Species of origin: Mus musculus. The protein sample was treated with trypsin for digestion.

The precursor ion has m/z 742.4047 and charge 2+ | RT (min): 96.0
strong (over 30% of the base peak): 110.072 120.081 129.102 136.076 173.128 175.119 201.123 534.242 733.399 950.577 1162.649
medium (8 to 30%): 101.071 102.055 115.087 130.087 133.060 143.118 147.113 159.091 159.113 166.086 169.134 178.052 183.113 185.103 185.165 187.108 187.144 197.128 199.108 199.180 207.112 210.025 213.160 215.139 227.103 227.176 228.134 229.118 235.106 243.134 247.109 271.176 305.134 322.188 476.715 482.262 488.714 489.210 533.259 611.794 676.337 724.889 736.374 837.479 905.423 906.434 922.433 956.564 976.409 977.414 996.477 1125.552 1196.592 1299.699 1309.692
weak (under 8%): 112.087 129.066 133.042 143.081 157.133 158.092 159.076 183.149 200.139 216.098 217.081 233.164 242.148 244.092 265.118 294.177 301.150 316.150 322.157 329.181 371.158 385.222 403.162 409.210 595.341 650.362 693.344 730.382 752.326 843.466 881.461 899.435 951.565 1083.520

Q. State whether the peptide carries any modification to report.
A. Affirmative: formylation on the N-terminus.

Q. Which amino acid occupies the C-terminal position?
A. Arginine, written R.

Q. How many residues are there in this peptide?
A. 12 residues in total.

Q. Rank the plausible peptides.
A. (fo)-RHPDYSVSLLLR
Confidence in the match: 85%
Lower-ranked matches: n/a

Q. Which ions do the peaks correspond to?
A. 733.399: parent-H2O++, 175.119: y1, 136.076: imm. Y, 110.072: imm. H, 950.577: y8, 534.242: b4, 1162.649: y10, 185.103: b1, 1299.699: y11, 1309.692: b11, 533.259: b9-H2O++, 476.715: b8-H2O++, 1196.592: b10, 305.134: b2-NH3, 271.176: y2-NH3, 158.092: y1-NH3, 650.362: y11++, 1083.520: b9, 322.157: b2, 112.087: imm. R-NH3

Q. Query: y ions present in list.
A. y1, y8, y10 and y11.

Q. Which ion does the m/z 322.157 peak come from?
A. The ion b2 gives the peak at m/z 322.157; it corresponds to the first 2 residues (RH), charge 1+.

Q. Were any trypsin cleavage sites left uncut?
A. 1, namely after R1.

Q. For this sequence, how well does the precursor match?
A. Theoretical m/z 742.4044; mass error +0.4 ppm.